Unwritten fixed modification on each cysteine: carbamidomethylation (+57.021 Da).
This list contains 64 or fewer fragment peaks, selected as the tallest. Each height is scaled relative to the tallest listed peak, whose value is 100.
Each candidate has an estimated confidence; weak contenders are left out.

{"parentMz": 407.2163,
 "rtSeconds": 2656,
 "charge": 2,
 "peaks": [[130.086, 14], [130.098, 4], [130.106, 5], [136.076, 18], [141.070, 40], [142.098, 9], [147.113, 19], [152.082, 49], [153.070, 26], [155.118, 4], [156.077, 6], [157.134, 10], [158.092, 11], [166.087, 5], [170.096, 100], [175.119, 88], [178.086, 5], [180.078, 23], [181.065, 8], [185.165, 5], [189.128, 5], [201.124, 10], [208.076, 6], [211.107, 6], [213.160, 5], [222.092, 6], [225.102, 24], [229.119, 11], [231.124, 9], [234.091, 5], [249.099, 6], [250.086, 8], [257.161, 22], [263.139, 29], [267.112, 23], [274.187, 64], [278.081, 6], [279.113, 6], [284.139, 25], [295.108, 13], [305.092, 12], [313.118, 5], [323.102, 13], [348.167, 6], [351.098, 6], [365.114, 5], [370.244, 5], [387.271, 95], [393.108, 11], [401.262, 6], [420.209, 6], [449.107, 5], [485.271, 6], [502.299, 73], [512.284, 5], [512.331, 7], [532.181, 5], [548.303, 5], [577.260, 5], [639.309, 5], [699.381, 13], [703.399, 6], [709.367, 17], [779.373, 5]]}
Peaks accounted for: 175.12 [y1 +R] | 274.19 [y2 +V] | 387.27 [y3 +L] | 502.30 [y4 +D] | 639.31 [b6] | 158.09 [y1-NH3] | 257.16 [y2-NH3] | 370.24 [y3-NH3] | 485.27 [y4-NH3] | 709.37 [y6-NH3] | 185.17 [LV-CO internal] | 201.12 [DL-CO internal] | 213.16 [LV internal] | 229.12 [DL internal]
Potential peptides:
1) SHSDLVR | 99%
Modifications: none
Chemical formula: C33H56N12O12
Theoretical neutral mass: 812.4141 Da
Precursor error: +4.9 ppm
Bond coverage: 4 of 6
Protein's organism: Equus caballus
Measured neutral mass: 812.418 Da

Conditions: This sample is of Equus caballus origin. Synovial fluid treated with hyaluronidase, low-abundance proteins enriched with ProteoMiner beads, on-bead trypsin digestion with RapiGest; nano-LC C18 2 h gradient, Q Exactive HF positive DDA top12 HCD; Progenesis QI label-free quantification. Conditions of this sample: material: synovial fluid; health: osteoarthritis; extract: ProteoMiner low-abundance protein enrichment, on-bead tryptic digest. Digestion: trypsin.